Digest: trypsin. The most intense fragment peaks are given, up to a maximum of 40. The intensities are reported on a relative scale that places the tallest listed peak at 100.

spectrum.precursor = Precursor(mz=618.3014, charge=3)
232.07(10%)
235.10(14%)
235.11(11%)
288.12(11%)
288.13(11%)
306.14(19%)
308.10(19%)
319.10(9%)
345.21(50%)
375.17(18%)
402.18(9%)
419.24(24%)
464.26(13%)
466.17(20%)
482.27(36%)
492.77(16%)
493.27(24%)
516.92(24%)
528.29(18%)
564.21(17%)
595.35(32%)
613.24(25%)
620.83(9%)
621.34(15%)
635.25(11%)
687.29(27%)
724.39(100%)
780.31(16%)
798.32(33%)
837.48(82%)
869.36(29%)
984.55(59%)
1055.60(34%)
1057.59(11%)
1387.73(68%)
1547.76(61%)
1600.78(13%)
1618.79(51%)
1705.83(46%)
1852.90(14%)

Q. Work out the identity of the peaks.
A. [(345.21, "y3"), (482.27, "y4"), (595.35, "y5"), (724.39, "y6"), (837.48, "y7"), (419.24, "y7++"), (984.55, "y8"), (492.77, "y8++"), (1055.60, "y9"), (528.29, "y9++"), (620.83, "y11++"), (1387.73, "y12"), (1547.76, "y13"), (1618.79, "y14"), (1705.83, "y15"), (235.11, "b2"), (306.14, "b3"), (466.17, "b4"), (613.24, "b5"), (798.32, "b7"), (869.36, "b8"), (464.26, "y4-H2O"), (1600.78, "y14-H2O"), (288.13, "b3-H2O"), (780.31, "b7-H2O"), (1852.90, "parent"), (319.10, "internal SAC[Carbamidomethyl]"), (493.27, "internal LELH")]

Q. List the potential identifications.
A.
* FSAC[Carbamidomethyl]FGQAFLELHPTK - very high, 99%